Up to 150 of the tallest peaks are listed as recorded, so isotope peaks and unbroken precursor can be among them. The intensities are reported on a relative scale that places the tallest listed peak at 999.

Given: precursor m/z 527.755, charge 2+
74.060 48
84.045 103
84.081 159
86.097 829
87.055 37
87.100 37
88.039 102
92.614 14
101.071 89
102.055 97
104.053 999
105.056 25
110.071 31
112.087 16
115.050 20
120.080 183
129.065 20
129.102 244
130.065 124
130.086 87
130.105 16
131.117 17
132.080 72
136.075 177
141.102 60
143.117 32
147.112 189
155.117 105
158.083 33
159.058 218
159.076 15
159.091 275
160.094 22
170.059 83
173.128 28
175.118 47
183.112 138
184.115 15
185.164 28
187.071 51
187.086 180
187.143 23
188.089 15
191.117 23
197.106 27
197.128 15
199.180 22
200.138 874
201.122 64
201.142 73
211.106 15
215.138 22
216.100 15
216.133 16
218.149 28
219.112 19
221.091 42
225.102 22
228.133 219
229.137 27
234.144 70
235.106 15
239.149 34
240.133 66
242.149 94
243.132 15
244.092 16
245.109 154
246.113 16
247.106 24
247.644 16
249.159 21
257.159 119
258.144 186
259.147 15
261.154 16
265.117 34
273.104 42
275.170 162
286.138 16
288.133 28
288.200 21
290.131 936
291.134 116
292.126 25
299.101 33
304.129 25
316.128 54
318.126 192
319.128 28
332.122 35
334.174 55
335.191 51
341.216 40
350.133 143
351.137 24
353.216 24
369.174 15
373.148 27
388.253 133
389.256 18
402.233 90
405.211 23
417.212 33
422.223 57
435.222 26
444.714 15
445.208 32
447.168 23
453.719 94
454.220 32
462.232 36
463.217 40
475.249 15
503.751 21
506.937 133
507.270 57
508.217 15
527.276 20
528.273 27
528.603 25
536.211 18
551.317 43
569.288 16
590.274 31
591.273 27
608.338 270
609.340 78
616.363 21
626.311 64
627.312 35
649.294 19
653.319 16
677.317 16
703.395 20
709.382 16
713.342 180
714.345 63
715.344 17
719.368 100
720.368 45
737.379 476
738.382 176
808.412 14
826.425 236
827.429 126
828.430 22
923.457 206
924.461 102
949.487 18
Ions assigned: Imm-M at 104.053; a(2) at 290.131; Imm-L/I at 86.097; y(6) at 737.379; Imm-W at 159.091; y(5) at 608.338; y(1)-H2O at 129.102; y(7) at 923.457; b(2) at 318.126; y(1) at 147.112; y(2)-NH3 at 258.144; Imm-Y at 136.075; y(6) 13C at 738.382; y(2) at 275.170; Imm-K-NH3 at 84.081; internal EGY at 350.133; y(3) at 388.253; y(2)-H2O at 257.159; a(2) 13C at 291.134; Imm-E-H2O at 84.045; y(7) 13C at 924.461; y(6)-H2O at 719.368; Imm-E at 102.055; internal LQ at 242.149; y(7)-NH3²⁺ at 453.719; Imm-Q at 101.071; y(1)-NH3 at 130.086; y(5) 13C at 609.340; internal GYL at 334.174; internal WE at 316.128; internal EG at 187.071; y(6)-H2O 13C at 720.368; y(4) at 551.317; internal GY at 221.091; internal EGYL at 463.217; Imm-L/I 13C at 87.100; y(7)²⁺ at 462.232; internal EGY-H2O at 332.122; y(7)-NH3²⁺ 13C at 454.220; b(2) 13C at 319.128; internal WE-CO at 288.133; internal WEG at 373.148; Imm-M 13C at 105.056; internal EGY 13C at 351.137; internal YLQ at 405.211; b(3) at 447.168; Imm-W 13C at 160.094; y(3) 13C at 389.256; internal WEGY at 536.211; y(1)-H2O 13C at 130.105; y(2)-NH3 13C at 259.147; internal EG-CO at 159.076
Proposed sequence: MWEGYLQK [very high, 99%]
Formula: C49H71N11O13S | Calculated monoisotopic mass: 1053.4954 Da | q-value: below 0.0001 | Protein match: Glutathione S-transferase (Q6USB8) | Protein's organism: Sparus aurata | Neutral mass: 1053.495 Da | Residues whose order the peaks leave open: none

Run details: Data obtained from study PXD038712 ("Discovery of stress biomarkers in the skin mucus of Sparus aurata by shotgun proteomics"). This sample is of Sparus aurata origin. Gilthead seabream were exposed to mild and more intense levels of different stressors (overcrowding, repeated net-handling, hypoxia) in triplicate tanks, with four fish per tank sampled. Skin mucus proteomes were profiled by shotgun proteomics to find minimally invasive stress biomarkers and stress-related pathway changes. Recorded for this sample: material: skin mucus; treatment: hypoxia. Digestion protease: trypsin. Instrument | Q Exactive.